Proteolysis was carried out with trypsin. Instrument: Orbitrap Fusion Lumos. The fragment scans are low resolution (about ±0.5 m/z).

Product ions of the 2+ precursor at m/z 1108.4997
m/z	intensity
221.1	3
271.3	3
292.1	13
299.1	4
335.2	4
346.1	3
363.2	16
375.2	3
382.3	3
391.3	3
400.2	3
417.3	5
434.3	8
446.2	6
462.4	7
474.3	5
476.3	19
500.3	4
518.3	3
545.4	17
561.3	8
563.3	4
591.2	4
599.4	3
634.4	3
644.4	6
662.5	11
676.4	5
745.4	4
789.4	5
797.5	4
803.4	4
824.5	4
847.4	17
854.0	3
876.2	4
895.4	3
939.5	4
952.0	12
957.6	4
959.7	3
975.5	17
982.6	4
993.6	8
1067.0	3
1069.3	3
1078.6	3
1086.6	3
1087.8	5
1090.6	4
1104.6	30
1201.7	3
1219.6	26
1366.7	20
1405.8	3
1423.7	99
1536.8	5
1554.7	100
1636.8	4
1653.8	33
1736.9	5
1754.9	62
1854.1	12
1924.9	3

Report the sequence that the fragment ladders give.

Precursor (2+) at m/z 1108.4997: neutral mass 2214.985 Da.

y ladder from the C-terminus, baseline water + proton = 19.018:
y? 375.2: +356.2 = a stretch that the mass alone does not identify
y? 476.3: +101.1 = T
y? 591.2: +114.9 = D
y? 847.4: +256.2 = a mass that would fit K/Q + K/Q
y? 975.5: +128.1 = K/Q
y? 1104.6: +129.1 = E
y? 1219.6: +115.0 = D
y? 1366.7: +147.1 = F
y? 1423.7: +57.0 = G
y? 1554.7: +131.0 = M
y? 1653.8: +99.1 = V
y? 1754.9: +101.1 = T
y? 1854.1: +99.2 = V
y? 1924.9: +70.8 = A
Going from the last y ion to the whole peptide (MH+): 291.1 = maybe C(+57.02) + M, or K/Q + Y; order not shown

b ions read from the N-terminal end; the starting point is a proton (1.007):
b2 221.1: +220.1 = maybe G + Y; order not shown
b3 292.1: +71.0 = A
b4 363.2: +71.1 = A
b5 462.4: +99.2 = V
b6 563.3: +100.9 = T

The steps fix (220.1 Da)AAVTVMGFDE(K/Q)(256.2 Da)DT(356.2 Da), where a mass stands for residues that they leave open.

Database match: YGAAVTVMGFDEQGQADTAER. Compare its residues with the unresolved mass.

- YG: calculated 220.085, observed 220.1
- GQA: calculated 256.117, observed 256.2
- AER: calculated 356.181, observed 356.2
Its calculated mass is 2214.985 Da, and the precursor gives 2214.985.

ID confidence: 0.99
Peaks accounted for:
- 375.2: y3
- 476.3: y4
- 591.2: y5
- 847.4: y8
- 975.5: y9
- 1104.6: y10
- 1219.6: y11
- 1366.7: y12
- 1423.7: y13
- 1554.7: y14
- 1653.8: y15
- 1754.9: y16
- 1854.1: y17
- 1924.9: y18
- 221.1: b2
- 292.1: b3
- 363.2: b4
- 462.4: b5
- 563.3: b6
- 957.6: y9-18
- 1086.6: y10-18
- 1201.7: y11-18
- 1405.8: y13-18
- 1636.8: y15-17
- 1736.9: y16-18
- 545.4: b6-18
- 335.2: a4
- 434.3: a5
- 634.4: a7
- 662.5: y6 or b7